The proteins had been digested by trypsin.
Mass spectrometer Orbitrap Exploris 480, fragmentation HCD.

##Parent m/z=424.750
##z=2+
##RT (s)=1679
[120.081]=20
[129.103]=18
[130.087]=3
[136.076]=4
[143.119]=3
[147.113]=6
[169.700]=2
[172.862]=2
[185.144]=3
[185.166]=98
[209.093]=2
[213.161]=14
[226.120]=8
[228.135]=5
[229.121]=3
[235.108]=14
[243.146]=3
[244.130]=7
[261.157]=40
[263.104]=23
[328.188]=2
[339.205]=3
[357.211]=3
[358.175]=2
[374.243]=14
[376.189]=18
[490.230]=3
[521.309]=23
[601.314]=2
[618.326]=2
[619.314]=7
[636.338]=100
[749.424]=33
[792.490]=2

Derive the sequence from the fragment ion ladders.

Since the precursor at m/z 424.750 has charge 2+, its neutral mass is 847.485 Da.

y series from the C-terminal end, starting value H2O + H+ (19.018):
y1 147.113: +128.095 = K
y2 261.157: +114.044 = N
y3 374.243: +113.086 = L/I
y4 521.309: +147.066 = F
y5 636.338: +115.029 = D
y6 749.424: +113.086 = L/I
Subtract the last y ion from the whole peptide (MH+): 99.07 = V

The b series is read from the N-terminus and starts from a proton (1.007):
b2 213.161: +212.154 = possibly L/I + V (order not shown)
b3 328.188: +115.027 = D

This spectrum was matched to VIDFLNK, which has a computed mass of 847.480 Da. The mass differences alone cannot distinguish L from I.

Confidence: firm, 99%
Assignments: y1 147.113 | y2 261.157 | y3 374.243 | y4 521.309 | y5 636.338 | y6 749.424 | b2 213.161 | b3 328.188 | y1-H2O 129.103 | y1-NH3 130.087 | y2-H2O 243.146 | y2-NH3 244.130 | y3-NH3 357.211 | y5-H2O 618.326 | y5-NH3 619.314 | a2 185.166 | int LN 228.135 | int ID 229.121 | int DF-CO 235.108 | int DF 263.104 | int IDF 376.189 | int DFLN 490.230 | F immonium 120.081